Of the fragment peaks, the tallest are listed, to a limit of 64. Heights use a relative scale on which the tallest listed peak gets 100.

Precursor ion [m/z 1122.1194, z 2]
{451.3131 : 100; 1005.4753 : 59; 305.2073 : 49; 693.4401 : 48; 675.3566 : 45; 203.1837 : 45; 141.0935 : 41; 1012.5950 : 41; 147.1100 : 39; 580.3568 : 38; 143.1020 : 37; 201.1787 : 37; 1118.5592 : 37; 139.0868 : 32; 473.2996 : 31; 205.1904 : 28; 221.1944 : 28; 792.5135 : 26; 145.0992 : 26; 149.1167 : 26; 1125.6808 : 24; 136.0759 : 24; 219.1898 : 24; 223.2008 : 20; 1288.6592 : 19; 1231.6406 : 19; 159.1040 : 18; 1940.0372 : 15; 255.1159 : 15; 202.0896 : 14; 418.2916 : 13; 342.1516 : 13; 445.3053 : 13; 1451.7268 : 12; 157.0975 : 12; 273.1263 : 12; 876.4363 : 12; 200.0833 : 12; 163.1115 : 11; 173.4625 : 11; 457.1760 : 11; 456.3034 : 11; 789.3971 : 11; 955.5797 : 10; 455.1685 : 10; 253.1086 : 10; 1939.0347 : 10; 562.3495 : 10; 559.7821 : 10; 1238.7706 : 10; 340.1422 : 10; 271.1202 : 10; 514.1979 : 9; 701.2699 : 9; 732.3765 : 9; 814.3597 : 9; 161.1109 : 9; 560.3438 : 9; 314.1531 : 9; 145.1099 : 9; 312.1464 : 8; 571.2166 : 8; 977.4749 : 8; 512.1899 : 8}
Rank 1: (itraq8)-PASDGGSEILGYVLEK(itraq8) [high]
Mods: an iTRAQ 8-plex tag on the N-terminus and an iTRAQ 8-plex tag on K16 | Monoisotopic mass: 2242.2306 Da | Precursor error: -2.8 ppm | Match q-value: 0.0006 | Precursor neutral mass: 2242.224 Da | Residues the ladder does not order: P1-A2
Ion assignments: [(451.3131, "y1"), (1005.4753, "b8"), (693.4401, "y3"), (675.3566, "b4"), (1012.5950, "y6"), (580.3568, "y2"), (1118.5592, "b9"), (473.2996, "b2"), (792.5135, "y4"), (1125.6808, "y7"), (136.0759, "imm. Y"), (1288.6592, "b11"), (1231.6406, "b10"), (445.3053, "a2"), (1451.7268, "b12"), (876.4363, "b7"), (789.3971, "b6"), (955.5797, "y5"), (562.3495, "y2-H2O"), (1238.7706, "y8"), (732.3765, "b5"), (560.3438, "b3"), (977.4749, "a8")]

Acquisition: The sample comes from Sus scrofa domesticus. Sample details: run type: fraction series; strain: Duroc x Landrace x Large White crossbred; material: longissimus dorsi skeletal muscle; multiplexed diets: control (1.31% lysine), lysine deficiency (0.83% lysine), lysine rescue, pooled reference; fraction: 14. Proteins were proteolysed with trypsin. Data were collected with HCD fragmentation on Orbitrap Fusion.